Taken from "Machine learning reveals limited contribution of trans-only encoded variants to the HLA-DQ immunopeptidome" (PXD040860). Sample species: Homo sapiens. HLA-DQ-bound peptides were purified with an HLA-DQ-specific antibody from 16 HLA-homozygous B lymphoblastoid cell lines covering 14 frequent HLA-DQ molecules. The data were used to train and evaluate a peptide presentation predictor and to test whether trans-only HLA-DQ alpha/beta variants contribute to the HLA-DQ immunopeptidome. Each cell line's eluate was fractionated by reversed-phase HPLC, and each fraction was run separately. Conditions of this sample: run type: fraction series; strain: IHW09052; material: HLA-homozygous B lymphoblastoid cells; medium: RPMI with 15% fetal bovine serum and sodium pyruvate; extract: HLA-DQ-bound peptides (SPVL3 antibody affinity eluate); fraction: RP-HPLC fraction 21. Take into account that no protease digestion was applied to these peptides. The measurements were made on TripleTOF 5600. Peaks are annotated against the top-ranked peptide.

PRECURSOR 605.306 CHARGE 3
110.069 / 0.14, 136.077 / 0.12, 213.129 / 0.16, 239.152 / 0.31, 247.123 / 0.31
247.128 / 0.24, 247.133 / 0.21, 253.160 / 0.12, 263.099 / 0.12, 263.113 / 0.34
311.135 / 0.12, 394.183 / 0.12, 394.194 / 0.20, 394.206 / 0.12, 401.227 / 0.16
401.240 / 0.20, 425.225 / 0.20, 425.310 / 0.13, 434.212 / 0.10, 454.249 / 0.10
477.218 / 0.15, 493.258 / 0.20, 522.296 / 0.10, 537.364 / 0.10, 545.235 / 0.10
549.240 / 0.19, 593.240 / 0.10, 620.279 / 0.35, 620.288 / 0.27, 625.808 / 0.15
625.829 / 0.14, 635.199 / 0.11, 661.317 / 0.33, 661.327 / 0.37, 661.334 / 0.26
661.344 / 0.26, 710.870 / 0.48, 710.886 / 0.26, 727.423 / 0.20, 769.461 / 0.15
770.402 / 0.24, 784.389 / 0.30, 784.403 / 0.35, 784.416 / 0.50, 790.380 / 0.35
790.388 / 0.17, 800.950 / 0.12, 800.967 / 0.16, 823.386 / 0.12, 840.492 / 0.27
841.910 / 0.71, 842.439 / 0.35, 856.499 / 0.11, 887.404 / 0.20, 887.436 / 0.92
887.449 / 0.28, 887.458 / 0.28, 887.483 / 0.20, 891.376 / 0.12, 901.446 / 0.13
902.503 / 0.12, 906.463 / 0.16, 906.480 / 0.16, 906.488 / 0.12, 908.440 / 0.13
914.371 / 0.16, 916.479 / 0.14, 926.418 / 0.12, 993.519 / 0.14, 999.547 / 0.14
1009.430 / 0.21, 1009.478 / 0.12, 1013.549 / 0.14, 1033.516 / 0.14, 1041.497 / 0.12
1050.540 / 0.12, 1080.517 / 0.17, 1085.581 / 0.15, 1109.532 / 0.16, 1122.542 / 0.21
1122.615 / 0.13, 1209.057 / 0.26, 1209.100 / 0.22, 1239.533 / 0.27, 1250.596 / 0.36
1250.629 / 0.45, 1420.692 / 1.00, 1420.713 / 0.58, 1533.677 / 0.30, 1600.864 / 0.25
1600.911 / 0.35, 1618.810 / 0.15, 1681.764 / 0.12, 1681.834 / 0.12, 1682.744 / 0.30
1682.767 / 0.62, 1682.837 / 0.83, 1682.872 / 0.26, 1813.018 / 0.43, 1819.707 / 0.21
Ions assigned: {"y2 +DI": 247.13, "y3 +F": 394.19, "y4 +V": 493.26, "y8": 908.44, "b9": 906.48, "b10 +S": 993.52, "b11 +E": 1122.54, "b12 +Q": 1250.60, "b12 2+": 625.81, "b13 2+ +A": 661.33, "b14 +V": 1420.71, "b14 2+": 710.87, "b15 2+ +F": 784.40, "b16 +D": 1682.84, "b16 2+": 841.91, "imm. H": 110.07}
ID: GPSGQKTIHSEQAVFDI
Match confidence: 99%
Close rivals: nothing close
Chemical formula: C79H124N22O27
Calculated monoisotopic mass: 1812.9006 Da
Matched intensity: 22%
Backbone bonds with an ion: 8 of 16
Protein match: CD166 antigen (ALCAM, Q13740)
Organism: Homo sapiens
Neutral mass: 1812.896 Da